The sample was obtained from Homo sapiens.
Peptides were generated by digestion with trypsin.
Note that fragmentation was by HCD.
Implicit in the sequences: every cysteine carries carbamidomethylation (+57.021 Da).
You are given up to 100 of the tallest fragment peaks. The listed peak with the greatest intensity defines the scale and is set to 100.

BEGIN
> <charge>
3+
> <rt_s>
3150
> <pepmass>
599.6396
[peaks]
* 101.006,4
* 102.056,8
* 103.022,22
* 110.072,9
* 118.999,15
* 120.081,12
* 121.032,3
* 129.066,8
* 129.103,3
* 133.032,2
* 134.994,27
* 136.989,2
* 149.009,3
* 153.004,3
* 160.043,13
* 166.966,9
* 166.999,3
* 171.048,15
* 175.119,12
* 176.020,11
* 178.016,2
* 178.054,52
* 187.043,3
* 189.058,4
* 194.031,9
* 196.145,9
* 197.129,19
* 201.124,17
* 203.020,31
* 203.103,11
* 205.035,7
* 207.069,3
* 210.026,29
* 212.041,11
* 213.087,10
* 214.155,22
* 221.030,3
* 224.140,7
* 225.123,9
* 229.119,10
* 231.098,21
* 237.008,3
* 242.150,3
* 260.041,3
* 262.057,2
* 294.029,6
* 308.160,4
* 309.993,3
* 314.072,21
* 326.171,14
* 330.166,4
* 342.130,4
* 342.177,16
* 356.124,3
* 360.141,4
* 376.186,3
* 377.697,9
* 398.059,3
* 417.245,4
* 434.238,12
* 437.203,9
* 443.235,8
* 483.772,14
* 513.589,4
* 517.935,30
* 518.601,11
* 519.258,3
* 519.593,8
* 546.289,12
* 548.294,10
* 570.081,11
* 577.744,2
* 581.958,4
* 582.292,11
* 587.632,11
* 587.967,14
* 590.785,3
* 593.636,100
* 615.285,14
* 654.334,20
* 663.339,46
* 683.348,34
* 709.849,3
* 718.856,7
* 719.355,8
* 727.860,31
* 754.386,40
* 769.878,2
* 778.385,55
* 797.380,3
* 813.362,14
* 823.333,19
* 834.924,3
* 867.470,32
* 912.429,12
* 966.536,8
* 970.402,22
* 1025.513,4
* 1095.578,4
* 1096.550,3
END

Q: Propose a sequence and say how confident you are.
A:
1. QLTEETEVLAHEIER [0.99]

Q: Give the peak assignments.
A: 175.12: y1 +R, 417.25: y3 +IE, 546.29: y4 +E, 683.35: y5 +H, 342.18: y5++, 754.39: y6 +A, 377.70: y6++, 867.47: y7 +L, 434.24: y7++, 966.54: y8 +V, 483.77: y8++, 1095.58: y9 +E, 548.29: y9++, 663.34: y11++ +ET, 727.86: y12++ +E, 778.39: y13++ +T, 519.26: y13+++, 834.92: y14++ +L, 242.15: b2 +QL, 654.33: y11-H2O++, 718.86: y12-H2O++, 769.88: y13-NH3++, 224.14: b2-H2O, 225.12: b2-NH3, 326.17: b3-NH3, 813.36: b7-H2O, 912.43: b8-H2O, 1025.51: b9-H2O, 1096.55: b10-H2O, 214.16: a2, 593.64: prec-H2O+++, 201.12: int(EV-CO), 203.10: int(TE-CO), 213.09: int(TE-H2O), 229.12: int(EV), 231.10: int(TE), 330.17: int(TEV), 342.13: int(TEE-H2O), 360.14: int(TEE), 102.06: immonium E, 110.07: immonium H, 719.36: y12-H2O++ 13C